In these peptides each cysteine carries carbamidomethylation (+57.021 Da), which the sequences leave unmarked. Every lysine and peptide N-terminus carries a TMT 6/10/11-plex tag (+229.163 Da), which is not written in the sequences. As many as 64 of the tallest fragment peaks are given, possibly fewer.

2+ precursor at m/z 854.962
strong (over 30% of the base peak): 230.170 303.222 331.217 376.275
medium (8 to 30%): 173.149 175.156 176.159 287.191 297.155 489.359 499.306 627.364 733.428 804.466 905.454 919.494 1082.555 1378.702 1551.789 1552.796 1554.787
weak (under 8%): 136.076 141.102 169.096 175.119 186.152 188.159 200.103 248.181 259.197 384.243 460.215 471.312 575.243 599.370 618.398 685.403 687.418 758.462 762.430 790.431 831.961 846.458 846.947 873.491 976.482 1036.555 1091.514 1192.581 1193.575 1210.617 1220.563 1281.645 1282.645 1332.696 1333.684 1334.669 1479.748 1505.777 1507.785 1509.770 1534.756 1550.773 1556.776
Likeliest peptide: TPAQYDAS(fo)ELK 0.90
Molecular formula: C70[13C]8H123N15[15N]2O25
Monoisotopic mass: 1707.9085 Da
Share of listed intensity explained: 72%
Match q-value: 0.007
Fragment assignments: {"136.076": "Y immonium", "141.102": "PA-CO internal", "169.096": "PA internal", "200.103": "AQ internal", "230.170": "intact tag", "297.155": "PAQ internal", "303.222": "a1", "331.217": "b1", "376.275": "y1", "460.215": "PAQY internal", "471.312": "a3", "489.359": "y2", "499.306": "b3", "575.243": "PAQYD internal", "599.370": "a4", "618.398": "y3", "627.364": "b4", "733.428": "y4", "762.430": "a5", "790.431": "b5", "804.466": "y5", "905.454": "b6", "919.494": "y6", "976.482": "b7", "1082.555": "y7", "1091.514": "b8", "1193.575": "y8-NH3", "1210.617": "y8", "1220.563": "b9", "1281.645": "y9", "1282.645": "y9+i", "1378.702": "y10"}

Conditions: Sample organism: Homo sapiens. The sample: strain: SaOS-2; material: osteosarcoma cells; tmt mix: MST4 overexpression and empty vector control, three replicates each. The peptides come from proteins digested with trypsin. Spectra from Orbitrap Fusion, fragmentation method HCD.